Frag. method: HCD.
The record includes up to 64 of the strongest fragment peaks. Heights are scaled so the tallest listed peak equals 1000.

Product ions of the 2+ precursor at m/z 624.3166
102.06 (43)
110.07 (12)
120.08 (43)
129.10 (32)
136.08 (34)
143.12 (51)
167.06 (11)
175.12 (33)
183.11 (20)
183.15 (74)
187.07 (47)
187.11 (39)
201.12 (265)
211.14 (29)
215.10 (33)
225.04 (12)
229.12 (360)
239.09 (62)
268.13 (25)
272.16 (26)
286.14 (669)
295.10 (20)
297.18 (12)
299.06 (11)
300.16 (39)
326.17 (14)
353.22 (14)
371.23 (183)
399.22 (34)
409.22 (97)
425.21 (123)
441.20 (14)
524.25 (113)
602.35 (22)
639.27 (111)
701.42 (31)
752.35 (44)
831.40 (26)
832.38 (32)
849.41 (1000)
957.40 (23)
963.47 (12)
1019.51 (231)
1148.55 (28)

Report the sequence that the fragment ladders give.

The precursor appears at m/z 624.3166 with charge 2+; its neutral mass is 1246.619 Da.

Series: y; read from: C-terminus; start: water plus a proton (19.018):
y1 175.12: +156.10 = R
y3 409.22: +234.10 = possibly A + Y, or F + S, or H + P (order not shown)
y4 524.25: +115.03 = D
y5 639.27: +115.02 = tentatively D
y6 752.35: +113.08 = L/I
y7 849.41: +97.06 = P
y9 1019.51: +170.10 = possibly A + V, or G + L/I (order not shown)
y10 1148.55: +129.04 = E
Remaining mass between the last y ion and MH+: 99.08 = V

b series, reading in from the N-terminus, initial value a proton (1.007):
b2 229.12: +228.11 = possibly D + L/I, or E + V, or M + P (order not shown)
b3 286.14: +57.02 = G
b4 399.22: +113.08 = L/I

That gives VEGLPL<gap 115.02>D<gap 234.10>R; these steps do not settle the rest. L stands for leucine or isoleucine, which have the same mass.

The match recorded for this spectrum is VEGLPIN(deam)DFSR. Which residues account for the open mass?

The gap of 115.02 is N(deam), calculated 115.027.
The gap of 234.10 is FS, calculated 234.100.
The peptide's calculated mass is 1246.619 Da.

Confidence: very high
What each peak is:
immonium E 102.06
immonium F 120.08
y1 175.12
int(LP-28) 183.15
int(EG) 187.07
a2 201.12
int(LP) 211.14
b2 229.12
b3-18 268.13
b3 286.14
int(EGL) 300.16
int(PIN(deam)) 326.17
a4 371.23
b4 399.22
y3 409.22
y7(2+) 425.21
int(PIN(deam)D) 441.20
y4 524.25
y5 639.27
y6 752.35
y7-18 831.40
y7-17 832.38
y7 849.41
y9 1019.51
y10 1148.55